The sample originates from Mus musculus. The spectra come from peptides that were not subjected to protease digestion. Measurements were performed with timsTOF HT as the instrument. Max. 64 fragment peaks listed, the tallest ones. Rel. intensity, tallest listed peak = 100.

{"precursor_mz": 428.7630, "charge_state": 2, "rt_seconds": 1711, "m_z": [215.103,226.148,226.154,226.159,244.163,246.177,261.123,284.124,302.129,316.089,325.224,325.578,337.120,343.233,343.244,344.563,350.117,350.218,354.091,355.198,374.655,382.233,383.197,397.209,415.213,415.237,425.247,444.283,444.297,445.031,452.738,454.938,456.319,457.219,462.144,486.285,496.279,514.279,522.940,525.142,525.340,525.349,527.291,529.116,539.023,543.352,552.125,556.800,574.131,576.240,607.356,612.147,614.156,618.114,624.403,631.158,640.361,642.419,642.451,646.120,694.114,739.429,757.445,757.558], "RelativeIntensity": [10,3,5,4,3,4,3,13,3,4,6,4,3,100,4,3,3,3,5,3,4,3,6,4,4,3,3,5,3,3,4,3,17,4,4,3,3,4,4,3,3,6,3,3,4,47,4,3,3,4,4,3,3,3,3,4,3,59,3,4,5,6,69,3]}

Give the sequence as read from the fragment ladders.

The precursor ion (m/z 428.7630, charge 2+) has a neutral mass of 855.511 Da.

y series read C-terminus first; origin at water plus a proton (19.018):
y2 246.177: +227.159 = possibly K + V
y3 343.233: +97.056 = P
y4 456.319: +113.086 = L/I
y5 543.352: +87.033 = S
y6 642.419: +99.067 = V
y7 757.445: +115.026 = D
MH+ - last y ion: 99.07 = V

The b series is read from the N-terminus and starts from a proton (1.007):
b2 215.103: +214.096 = possibly D + V
b? 514.279: +299.176 = possibly L/I + W
b? 739.429: +225.150 = possibly K + P
The gap from the last b ion to the whole peptide (MH+, less water) is 99.08, which corresponds to V

The complement of y 246.177 lies 128.08 from b 739.429: K

The match is VDVSLPKV (calculated mass 855.507 Da). Caveat: nothing in these steps tells L from I.

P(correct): 99%
Ions assigned:
y2 246.177
y3 343.233
y4 456.319
y5 543.352
y6 642.419
y7 757.445
b2 215.103
b5 514.279
b7 739.429
y3-H2O 325.224
y5-H2O 525.340
y6-H2O 624.403
b4-H2O 383.197
b5-H2O 496.279
PK internal 226.154